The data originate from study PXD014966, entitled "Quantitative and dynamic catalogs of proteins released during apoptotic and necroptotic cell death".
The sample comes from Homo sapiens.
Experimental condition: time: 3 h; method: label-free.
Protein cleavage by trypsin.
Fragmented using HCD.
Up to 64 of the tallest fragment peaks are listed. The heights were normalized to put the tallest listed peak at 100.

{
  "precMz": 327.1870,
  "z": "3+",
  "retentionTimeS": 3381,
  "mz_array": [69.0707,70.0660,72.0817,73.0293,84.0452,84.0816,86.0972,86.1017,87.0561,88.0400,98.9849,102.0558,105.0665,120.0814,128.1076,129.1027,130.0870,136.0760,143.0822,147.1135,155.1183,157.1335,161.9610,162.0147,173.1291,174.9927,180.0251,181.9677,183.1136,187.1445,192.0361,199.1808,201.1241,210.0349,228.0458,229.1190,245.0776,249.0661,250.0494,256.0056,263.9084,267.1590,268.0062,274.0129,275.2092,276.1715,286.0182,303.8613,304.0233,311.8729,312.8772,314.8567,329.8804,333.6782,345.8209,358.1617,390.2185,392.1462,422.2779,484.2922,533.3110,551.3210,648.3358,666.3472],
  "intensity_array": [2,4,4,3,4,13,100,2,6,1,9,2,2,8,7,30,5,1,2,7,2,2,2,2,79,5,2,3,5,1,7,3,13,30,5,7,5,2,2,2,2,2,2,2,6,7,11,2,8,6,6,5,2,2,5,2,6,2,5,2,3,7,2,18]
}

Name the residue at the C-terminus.
K = lysine.

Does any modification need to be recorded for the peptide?
Negative.

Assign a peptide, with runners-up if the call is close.
SILDEFKK [confident, 99%]

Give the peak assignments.
m/z 84.0452: immonium E-18
m/z 84.0816: immonium K-17
m/z 86.0972: immonium L/I
m/z 88.0400: immonium D
m/z 102.0558: immonium E
m/z 120.0814: immonium F
m/z 129.1027: y1-18
m/z 130.0870: y1-17
m/z 147.1135: y1
m/z 173.1291: a2
m/z 183.1136: b2-18
m/z 201.1241: b2
m/z 229.1190: int. LD
m/z 245.0776: int. DE
m/z 267.1590: y4-18^2
m/z 275.2092: y2
m/z 276.1715: int. FK
m/z 333.6782: y5^2
m/z 358.1617: int. LDE
m/z 390.2185: y6^2
m/z 392.1462: int. DEF
m/z 422.2779: y3
m/z 533.3110: y4-18
m/z 551.3210: y4
m/z 648.3358: y5-18
m/z 666.3472: y5

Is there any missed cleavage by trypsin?
Cleavage did not occur after K7; the total is 1.

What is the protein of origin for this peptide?
1-phosphatidylinositol 4,5-bisphosphate phosphodiesterase gamma-2 (PLCG2, P16885), residues 216 to 223.

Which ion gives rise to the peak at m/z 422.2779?
What appears at m/z 422.2779 is y3, namely the last 3 residues (FKK), charge 1+.

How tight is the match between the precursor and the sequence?
By calculation the m/z is 327.1868, which means an error of +0.6 ppm.